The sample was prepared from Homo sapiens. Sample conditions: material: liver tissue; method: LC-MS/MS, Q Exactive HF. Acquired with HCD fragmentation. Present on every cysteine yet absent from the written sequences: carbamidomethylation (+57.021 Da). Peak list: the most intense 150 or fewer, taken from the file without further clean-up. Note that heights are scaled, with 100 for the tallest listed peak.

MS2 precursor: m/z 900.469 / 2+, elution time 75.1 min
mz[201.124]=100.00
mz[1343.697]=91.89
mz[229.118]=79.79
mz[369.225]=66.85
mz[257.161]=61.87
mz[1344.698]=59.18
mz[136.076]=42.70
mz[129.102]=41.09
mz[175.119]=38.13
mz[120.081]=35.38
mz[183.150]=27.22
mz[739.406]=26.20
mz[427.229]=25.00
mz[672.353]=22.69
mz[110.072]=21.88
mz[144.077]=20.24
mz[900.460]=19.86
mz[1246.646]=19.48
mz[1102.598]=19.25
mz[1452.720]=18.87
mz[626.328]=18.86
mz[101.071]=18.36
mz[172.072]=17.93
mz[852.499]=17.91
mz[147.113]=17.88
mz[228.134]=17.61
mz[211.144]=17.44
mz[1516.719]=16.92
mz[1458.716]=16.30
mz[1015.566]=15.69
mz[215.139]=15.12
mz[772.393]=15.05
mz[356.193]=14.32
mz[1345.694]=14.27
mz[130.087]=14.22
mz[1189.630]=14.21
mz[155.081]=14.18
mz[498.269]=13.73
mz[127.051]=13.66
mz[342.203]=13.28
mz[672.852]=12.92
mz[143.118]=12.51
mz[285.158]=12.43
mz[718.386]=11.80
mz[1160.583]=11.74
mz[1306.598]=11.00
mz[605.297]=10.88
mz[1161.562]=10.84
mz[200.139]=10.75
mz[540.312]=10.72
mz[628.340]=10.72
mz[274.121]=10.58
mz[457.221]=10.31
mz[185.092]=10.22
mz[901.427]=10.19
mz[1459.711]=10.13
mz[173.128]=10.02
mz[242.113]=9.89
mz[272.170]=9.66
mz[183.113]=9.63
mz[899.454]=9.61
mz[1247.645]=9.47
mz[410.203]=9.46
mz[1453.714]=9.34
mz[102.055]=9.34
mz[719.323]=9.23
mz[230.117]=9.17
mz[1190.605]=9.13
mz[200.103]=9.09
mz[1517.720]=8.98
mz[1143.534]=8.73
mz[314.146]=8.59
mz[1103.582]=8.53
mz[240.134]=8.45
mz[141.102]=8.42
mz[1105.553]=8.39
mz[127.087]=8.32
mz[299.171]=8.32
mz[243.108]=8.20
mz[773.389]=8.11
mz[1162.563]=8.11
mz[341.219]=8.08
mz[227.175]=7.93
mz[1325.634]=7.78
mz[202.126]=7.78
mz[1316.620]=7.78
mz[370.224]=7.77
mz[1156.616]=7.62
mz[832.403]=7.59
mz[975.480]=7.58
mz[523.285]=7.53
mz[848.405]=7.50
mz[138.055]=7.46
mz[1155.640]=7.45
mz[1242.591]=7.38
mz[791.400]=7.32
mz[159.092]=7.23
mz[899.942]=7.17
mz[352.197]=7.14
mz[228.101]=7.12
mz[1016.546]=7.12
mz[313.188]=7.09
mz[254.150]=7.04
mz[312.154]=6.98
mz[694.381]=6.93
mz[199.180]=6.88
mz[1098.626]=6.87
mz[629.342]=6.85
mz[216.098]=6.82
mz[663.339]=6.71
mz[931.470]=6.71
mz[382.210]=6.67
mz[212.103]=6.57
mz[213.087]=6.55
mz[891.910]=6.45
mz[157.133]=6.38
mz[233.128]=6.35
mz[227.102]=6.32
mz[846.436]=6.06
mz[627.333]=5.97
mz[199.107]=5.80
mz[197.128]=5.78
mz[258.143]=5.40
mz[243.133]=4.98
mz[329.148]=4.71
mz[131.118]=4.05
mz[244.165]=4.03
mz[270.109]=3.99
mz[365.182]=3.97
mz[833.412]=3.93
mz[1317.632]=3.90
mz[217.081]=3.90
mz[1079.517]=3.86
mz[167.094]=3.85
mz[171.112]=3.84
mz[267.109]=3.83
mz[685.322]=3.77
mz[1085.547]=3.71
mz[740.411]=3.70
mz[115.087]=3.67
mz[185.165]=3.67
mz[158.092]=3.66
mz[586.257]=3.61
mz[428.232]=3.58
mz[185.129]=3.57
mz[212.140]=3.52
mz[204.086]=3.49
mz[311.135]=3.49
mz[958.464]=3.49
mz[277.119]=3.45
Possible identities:
1. N(+0.98)LLDPGSSYLLQEPPR [weak]
2. NLLDPGSSYLLQEPPR at M+1 [very weak]
Species: Homo sapiens | Precursor neutral mass: 1798.923 Da
Ion assignments for the first candidate: 101.071 (immonium Q); 102.055 (immonium E); 127.087 (int. PG-CO); 136.076 (immonium Y); 155.081 (int. PG); 158.092 (y1-NH3); 175.119 (y1); 185.092 (int. DP-CO); 199.107 (int. EP-CO); 199.180 (int. LL-CO); 201.124 (a2); 202.126 (a2+i); 213.087 (int. DP); 227.102 (int. EP); 227.175 (int. LL); 229.118 (b2); 242.113 (int. PGS); 270.109 (int. DPG); 272.170 (y2); 329.148 (int. PGSS); 342.203 (b3); 352.197 (y3-NH3); 369.225 (y3); 498.269 (y4); 605.297 (int. PGSSYL); 626.328 (y5); 627.333 (y5+i); 663.339 (y12-H2O^2); 672.353 (y12^2); 672.852 (y12^2+i); 739.406 (y6); 740.411 (y6+i); 852.499 (y7); 900.460 (p^2); 1015.566 (y8); 1085.547 (y9-NH3); 1102.598 (y9); 1189.630 (y10); 1246.646 (y11); 1247.645 (y11+i); 1343.697 (y12); 1344.698 (y12+i); 1345.694 (y12+2i); 1458.716 (y13); 1459.711 (y13+i)